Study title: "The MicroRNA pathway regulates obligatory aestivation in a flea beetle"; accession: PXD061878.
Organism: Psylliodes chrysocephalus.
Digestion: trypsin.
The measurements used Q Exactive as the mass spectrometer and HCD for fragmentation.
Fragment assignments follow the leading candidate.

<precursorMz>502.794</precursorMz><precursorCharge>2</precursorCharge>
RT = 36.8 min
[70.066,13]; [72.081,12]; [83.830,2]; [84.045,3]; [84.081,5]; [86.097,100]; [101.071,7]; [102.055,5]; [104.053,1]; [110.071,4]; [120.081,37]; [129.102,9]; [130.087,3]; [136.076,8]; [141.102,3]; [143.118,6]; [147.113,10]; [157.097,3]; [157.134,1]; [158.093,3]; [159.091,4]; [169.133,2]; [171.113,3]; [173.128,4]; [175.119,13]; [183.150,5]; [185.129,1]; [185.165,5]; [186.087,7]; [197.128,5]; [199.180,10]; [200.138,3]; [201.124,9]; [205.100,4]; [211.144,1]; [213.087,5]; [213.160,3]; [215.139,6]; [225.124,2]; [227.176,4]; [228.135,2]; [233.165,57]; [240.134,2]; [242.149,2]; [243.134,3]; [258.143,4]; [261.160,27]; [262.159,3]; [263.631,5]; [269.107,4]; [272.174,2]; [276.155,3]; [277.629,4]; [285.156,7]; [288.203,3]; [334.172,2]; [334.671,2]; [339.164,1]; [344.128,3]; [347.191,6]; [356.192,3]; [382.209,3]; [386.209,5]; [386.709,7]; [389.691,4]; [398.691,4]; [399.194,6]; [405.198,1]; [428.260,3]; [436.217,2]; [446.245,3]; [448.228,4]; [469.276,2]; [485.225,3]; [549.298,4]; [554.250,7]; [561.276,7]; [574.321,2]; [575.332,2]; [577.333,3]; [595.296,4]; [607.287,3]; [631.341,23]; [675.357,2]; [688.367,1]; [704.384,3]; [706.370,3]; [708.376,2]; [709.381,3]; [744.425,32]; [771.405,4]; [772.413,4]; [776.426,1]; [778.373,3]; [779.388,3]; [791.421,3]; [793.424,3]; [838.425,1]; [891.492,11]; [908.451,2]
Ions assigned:
- 147.113: y(1) +K
- 276.155: y(2) +E
- 347.191: y(3) +A
- 574.321: y(5) +NL
- 631.341: y(6) +G
- 744.425: y(7) +I
- 891.492: y(8) +F
- 446.245: y(8)²⁺
- 261.160: b(2) +IF
- 129.102: y(1)-H2O
- 130.087: y(1)-NH3
- 258.143: y(2)-H2O
- 233.165: a(2)
- 143.118: internal-IG-CO
- 157.134: internal-LA-CO
- 171.113: internal-IG
- 185.129: internal-LA
- 200.138: internal-NL-CO
- 228.135: internal-NL
- 285.156: internal-IGN
- 356.192: internal-GNLA
- 84.045: E-H2O immonium
- 84.081: K-NH3 immonium
- 86.097: L/I immonium
- 102.055: E immonium
- 120.081: F immonium
Best candidate: IFIGNLAEK (99%)
PTMs: none
Molecular formula: C47H77N11O13
Theoretical neutral mass: 1003.5702 Da
Cleavages seen: 7 of 8
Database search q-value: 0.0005
Precursor neutral mass: 1003.573 Da